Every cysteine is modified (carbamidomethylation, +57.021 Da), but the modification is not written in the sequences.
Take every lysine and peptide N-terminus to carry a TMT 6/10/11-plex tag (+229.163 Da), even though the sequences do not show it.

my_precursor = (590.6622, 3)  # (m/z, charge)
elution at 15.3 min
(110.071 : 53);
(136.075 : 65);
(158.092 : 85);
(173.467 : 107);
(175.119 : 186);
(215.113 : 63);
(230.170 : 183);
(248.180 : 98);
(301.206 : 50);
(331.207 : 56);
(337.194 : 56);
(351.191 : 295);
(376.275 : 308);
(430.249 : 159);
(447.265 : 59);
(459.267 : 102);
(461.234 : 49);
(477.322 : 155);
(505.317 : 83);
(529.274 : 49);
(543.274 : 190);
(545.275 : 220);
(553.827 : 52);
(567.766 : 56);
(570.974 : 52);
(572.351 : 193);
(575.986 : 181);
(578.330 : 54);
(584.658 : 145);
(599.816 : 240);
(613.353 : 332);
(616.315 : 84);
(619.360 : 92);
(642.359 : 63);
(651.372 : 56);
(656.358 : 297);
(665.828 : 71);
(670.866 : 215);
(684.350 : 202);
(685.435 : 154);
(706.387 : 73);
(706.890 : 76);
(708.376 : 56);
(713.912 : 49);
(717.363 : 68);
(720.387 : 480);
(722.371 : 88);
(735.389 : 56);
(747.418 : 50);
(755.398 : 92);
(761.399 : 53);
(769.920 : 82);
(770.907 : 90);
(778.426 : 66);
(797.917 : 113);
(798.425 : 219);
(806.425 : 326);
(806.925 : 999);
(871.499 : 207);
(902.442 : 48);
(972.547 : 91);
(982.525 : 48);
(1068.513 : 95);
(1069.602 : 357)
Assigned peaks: y1-NH3 at 158.092, y1 at 175.119, y2-NH3 at 215.113, cleaved tag at 230.170, b1 at 301.206, y3 at 331.207, b4++ at 351.191, b2 at 430.249, y4 at 459.267, b8++ at 543.274, b3 at 545.275, y5 at 572.351, p-H2O+++ at 584.658, b9++ at 599.816, y11++ at 613.353, b10++ at 656.358, y12++ at 670.866, b4-NH3 at 684.350, y6 at 685.435, b11++ at 720.387, y13++ at 735.389, b12++ at 769.920, b5 at 798.425, y8 at 871.499, y9 at 972.547, b8-NH3 at 1068.513, y10 at 1069.602
Call: AEDRPTGEILQVGR (confident, 99%)
PTMs: only the fixed ones | Elemental formula: C72[13C]4H129N22[15N]O25 | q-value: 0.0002 | Species: Chaetomium thermophilum

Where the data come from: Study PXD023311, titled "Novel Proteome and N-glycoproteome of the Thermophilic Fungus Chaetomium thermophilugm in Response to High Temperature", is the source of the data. Biological source: Thermochaetoides thermophila. The sample: strain: CGMCC 3.17990; material: mycelium; medium: CCM medium; time: 3 days growth; temperature: 30, 50 and 55 °C mixed in one TMT set; fraction: 10. Enzyme: trypsin. These are HCD spectra acquired on Q Exactive Plus.